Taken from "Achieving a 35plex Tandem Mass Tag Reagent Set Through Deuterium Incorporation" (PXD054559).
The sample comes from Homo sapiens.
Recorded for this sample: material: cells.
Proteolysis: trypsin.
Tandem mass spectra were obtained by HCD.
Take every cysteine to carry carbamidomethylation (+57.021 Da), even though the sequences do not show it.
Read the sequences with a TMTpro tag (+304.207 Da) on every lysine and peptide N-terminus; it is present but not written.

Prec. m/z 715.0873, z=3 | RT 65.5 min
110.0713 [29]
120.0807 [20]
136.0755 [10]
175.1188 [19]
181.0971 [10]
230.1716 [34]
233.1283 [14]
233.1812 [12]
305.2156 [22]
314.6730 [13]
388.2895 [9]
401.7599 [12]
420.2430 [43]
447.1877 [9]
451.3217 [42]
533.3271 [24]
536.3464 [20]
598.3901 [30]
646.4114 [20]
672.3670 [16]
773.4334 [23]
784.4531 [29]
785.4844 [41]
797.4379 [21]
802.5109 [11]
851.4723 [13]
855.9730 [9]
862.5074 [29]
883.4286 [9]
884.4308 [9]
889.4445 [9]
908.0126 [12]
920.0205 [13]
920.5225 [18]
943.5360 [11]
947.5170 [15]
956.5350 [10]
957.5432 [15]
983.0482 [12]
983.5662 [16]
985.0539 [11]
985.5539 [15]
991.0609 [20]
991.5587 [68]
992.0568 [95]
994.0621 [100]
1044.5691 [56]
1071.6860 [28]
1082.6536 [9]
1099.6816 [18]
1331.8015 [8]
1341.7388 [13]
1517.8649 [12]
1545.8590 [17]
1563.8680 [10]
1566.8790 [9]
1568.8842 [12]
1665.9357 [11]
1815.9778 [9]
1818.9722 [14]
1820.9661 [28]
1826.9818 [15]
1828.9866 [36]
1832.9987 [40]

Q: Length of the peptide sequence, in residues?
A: 13 residues in total.

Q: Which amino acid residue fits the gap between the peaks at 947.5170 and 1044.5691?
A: The separation is 97.0521, consistent with proline (P) at residue mass 97.0528.

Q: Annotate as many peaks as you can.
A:
ion	m/z
y1 +K	451.3217
y2 +F	598.3901
y4 +GE	784.4531
y5 +Y	947.5170
y6 +P	1044.5691
y9 +PTV	1341.7388
y12++ +ILR	862.5074
b1 +D	420.2430
b2 +I	533.3271
b3 +L	646.4114
b4 +R	802.5109
b4++	401.7599
b7 +PTV	1099.6816
b11	1545.8590
b11++	773.4334
b4-NH3	785.4844
b7-NH3	1082.6536
a7	1071.6860
a11	1517.8649
internal-PYGE	447.1877
F immonium	120.0807
Y immonium	136.0755
cleaved tag	305.2156

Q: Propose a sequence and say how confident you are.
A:
#1 DILRPTVPYGEFK 0.99

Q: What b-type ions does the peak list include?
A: b1, b2, b3, b4, b7 and b11.

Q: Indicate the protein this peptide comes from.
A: Mitogen-activated protein kinase 7 (MAPK7, Q13164), residues 119 to 131.

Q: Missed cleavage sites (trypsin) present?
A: No, none.